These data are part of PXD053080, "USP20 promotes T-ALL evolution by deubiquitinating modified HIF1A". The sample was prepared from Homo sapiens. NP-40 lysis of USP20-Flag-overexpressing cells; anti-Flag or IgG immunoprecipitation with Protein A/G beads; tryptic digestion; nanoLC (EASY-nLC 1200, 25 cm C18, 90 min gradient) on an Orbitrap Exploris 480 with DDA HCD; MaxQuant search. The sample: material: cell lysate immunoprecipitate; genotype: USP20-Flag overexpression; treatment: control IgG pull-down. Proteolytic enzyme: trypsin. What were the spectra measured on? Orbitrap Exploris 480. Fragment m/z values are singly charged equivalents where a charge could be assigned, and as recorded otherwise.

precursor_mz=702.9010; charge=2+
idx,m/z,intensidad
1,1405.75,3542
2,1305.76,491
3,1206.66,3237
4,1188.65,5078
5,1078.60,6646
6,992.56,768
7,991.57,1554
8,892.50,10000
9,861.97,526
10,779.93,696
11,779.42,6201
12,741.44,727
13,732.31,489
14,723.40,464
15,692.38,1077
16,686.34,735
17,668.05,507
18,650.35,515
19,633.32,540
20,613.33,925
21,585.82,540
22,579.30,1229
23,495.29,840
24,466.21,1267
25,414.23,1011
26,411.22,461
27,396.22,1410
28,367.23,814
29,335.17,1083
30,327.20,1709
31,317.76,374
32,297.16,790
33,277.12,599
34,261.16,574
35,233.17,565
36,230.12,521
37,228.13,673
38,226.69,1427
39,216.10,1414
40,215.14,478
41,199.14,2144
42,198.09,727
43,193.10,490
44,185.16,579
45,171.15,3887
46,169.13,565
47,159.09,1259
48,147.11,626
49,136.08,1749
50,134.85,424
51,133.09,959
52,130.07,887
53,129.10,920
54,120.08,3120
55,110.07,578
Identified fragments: 129.10 = y1-H2O; 147.11 = y1; 171.15 = a2; 198.09 = int. QS-H2O; 199.14 = b2; 216.10 = int. QS; 228.13 = int. VQ; 327.20 = b3; 335.17 = y3; 396.22 = b4-H2O; 414.23 = b4; 466.21 = y4; 495.29 = b5-H2O; 579.30 = y5; 692.38 = y6; 779.42 = y7; 892.50 = y8; 991.57 = y9; 1078.60 = y10; 1188.65 = y11-H2O; 1206.66 = y11
Top candidate: VVQSVISLIMGMK
Posterior probability: 99%
Lower-ranked matches: nothing close
Share of listed intensity explained: 65%
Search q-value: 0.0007
Source protein: Protein furry homolog-like (FRYL, O94915)
Location: 215-227
Species: Homo sapiens
Observed mass: 1403.787 Da
Termini: one end was not made by the enzyme